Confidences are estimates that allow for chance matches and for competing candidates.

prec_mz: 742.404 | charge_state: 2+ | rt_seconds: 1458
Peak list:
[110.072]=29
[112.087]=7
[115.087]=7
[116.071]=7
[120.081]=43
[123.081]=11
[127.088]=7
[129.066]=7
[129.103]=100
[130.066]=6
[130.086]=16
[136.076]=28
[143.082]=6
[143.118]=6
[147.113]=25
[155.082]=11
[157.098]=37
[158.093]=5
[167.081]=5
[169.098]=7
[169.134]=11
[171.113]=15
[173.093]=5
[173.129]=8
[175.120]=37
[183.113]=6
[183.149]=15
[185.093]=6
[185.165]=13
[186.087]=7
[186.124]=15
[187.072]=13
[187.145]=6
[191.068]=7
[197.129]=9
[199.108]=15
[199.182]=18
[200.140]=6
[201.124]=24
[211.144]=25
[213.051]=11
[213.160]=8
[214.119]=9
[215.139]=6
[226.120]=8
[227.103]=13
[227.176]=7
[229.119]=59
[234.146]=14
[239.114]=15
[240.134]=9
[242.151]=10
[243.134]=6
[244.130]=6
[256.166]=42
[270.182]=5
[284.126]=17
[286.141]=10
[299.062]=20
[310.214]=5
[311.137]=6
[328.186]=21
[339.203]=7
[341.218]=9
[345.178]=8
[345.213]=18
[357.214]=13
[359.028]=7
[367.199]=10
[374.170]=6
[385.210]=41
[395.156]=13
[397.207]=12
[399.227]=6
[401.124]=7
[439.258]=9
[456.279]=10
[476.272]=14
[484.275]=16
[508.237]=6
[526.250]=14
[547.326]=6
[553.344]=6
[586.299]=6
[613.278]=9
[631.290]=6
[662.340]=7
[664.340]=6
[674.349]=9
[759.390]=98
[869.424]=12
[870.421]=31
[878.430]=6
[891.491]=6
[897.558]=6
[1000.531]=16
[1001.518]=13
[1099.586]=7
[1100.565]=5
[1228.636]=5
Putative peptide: GVVEVIQPGELESK (near certain)
PTMs: none | Calculated monoisotopic mass: 1482.7930 Da | Intensity explained: 40% | From protein: Tyrosine--tRNA ligase (tyrS, A0A0K2GCB0) | Protein's organism: Nitrospira moscoviensis
Explained peaks: a2 = 129.103, y7 = 759.390, b3 = 256.166, b4 = 385.210, b2 = 157.098, y8-NH3 = 870.421, y1 = 147.113, internal VVE = 328.186, internal PGE = 284.126, y1-NH3 = 130.086, y9 = 1000.531, b5 = 484.275, y4 = 476.272, y2 = 234.146, internal PGELE = 526.250, a4 = 357.214, internal PGEL = 397.207, b4-H2O = 367.199, internal VIQ = 341.218, y3-H2O = 345.178, internal IQP = 339.203, y6 = 662.340, y11 = 1228.636

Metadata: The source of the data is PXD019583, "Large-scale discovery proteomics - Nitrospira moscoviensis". The sample was sourced from Nitrospira moscoviensis. Conditions of this sample: strain: M-1; genome: NZ_CP011801.1; material: cells; medium: NOB mineral salts medium with nitrite; setting: membrane bioreactor, steady state; extract: membrane protein fraction (DDM solubilised). Protein cleavage by trypsin. These spectra were measured on Q Exactive.